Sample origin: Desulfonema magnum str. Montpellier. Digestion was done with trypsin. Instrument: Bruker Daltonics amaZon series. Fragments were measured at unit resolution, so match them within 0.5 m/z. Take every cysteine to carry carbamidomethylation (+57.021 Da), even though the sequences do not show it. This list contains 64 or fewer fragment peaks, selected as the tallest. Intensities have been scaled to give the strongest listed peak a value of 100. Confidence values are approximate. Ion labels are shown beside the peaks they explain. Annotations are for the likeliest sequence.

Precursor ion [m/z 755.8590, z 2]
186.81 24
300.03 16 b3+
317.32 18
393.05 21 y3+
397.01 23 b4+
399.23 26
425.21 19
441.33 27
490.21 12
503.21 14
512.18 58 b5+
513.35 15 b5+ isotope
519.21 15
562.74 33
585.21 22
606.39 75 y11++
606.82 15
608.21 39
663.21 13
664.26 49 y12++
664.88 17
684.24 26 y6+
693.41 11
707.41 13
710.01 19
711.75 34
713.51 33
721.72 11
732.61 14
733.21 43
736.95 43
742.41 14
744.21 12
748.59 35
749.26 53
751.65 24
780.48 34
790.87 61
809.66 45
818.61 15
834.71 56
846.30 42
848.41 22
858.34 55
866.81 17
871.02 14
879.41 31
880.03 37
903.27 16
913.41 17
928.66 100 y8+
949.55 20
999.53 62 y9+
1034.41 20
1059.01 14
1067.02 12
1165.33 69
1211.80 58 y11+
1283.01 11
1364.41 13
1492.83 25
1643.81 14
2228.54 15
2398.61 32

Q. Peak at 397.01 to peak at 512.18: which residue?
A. For a gap of 115.17, the match is aspartate (D), with residue mass 115.03.

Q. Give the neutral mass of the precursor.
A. A neutral mass of 1509.703 Da follows from (m/z − 1.00728) × 2.

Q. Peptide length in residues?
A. The peptide has 14 residues.

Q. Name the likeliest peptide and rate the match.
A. SPDPDAPFSGFVFK 99%

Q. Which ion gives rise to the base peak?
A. m/z 928.66, ion y8+, the last 8 residues (PFSGFVFK), charge 1+.

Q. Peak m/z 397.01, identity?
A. At m/z 397.01: b4+, corresponding to the first 4 residues (SPDP), charge 1+.

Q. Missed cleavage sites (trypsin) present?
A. The peptide contains none.

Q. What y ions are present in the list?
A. y3, y6, y8, y9, y11 and y12.